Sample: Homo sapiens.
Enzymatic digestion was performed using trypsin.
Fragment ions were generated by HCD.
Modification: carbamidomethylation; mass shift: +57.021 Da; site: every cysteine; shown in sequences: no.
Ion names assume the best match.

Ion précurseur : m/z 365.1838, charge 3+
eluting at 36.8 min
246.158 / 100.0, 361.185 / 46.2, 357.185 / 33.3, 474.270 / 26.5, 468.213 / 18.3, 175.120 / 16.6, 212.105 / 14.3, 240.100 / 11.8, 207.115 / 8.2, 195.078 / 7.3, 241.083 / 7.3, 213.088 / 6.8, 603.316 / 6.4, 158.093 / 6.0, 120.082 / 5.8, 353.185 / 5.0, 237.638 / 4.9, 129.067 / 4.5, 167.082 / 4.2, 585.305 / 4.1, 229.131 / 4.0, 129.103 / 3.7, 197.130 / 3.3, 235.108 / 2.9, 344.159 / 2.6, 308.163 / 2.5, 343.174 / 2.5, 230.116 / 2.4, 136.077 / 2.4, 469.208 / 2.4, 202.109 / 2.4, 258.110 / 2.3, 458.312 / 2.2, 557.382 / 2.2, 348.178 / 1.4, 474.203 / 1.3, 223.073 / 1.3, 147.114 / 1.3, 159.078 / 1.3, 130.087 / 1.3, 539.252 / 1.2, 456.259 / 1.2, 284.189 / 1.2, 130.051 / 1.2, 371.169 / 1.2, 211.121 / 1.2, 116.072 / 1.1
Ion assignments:
y1 +R	175.120
y2 +A	246.158
y3 +D	361.185
y4 +L	474.270
y4²⁺	237.638
y5 +E	603.316
b2 +SF	235.108
y1-NH3	158.093
y2-NH3	229.131
y3-H2O	343.174
y3-NH3	344.159
y4-H2O	456.259
y5-H2O	585.305
y6-H2O²⁺	357.185
b4-NH3	474.203
a2	207.115
QE-CO internal	230.116
QE-H2O internal	240.100
QE internal	258.110
imm(F)	120.082
Assignment: SFQQELDAR
Estimated confidence: secure
Modified residues: none; Molecular formula: C46H72N14O17; Theoretical neutral mass: 1092.5200 Da; Explained intensity: 74%; Bond coverage: 6 of 8; Protein's organism: Homo sapiens; Neutral mass: 1092.530 Da; Residues whose order the peaks leave open: S1-F2